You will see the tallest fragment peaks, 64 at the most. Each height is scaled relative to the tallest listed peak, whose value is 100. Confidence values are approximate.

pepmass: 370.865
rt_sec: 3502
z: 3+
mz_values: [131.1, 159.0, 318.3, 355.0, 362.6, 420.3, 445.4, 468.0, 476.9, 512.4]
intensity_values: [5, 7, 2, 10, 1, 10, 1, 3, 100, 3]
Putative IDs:
- SAIDKAGYTGK, almost certain, 99%
PTMs: none | Formula: C48H79N13O17 | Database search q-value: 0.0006 | Source protein: phosphopyruvate hydratase (KIW84_031434, A0A9D4XT24) | Precursor neutral mass: 1109.573 Da | Order taken from the database: D4-K11
Ions assigned:
  420.3 y8++
  476.9 y9++
  512.4 y10++
  159.0 b2
  131.1 a2

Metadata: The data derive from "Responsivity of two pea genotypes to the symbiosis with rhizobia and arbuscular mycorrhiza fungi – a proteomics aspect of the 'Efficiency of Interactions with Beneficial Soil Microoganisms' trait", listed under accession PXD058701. Sample from Lathyrus oleraceus. Conditions of this sample: strain: k-3358 (low responsive); material: root; treatment: Rhizobium leguminosarum bv. viciae RCAM 1026 + arbuscular mycorrhizal fungi; time: 4 weeks growth; medium: non-sterile soil. The proteins underwent trypsin digestion. The peptide ions were fragmented by CID; the mass spectrometer was LTQ Orbitrap. Fragments were measured at unit resolution, so match them within 0.5 m/z.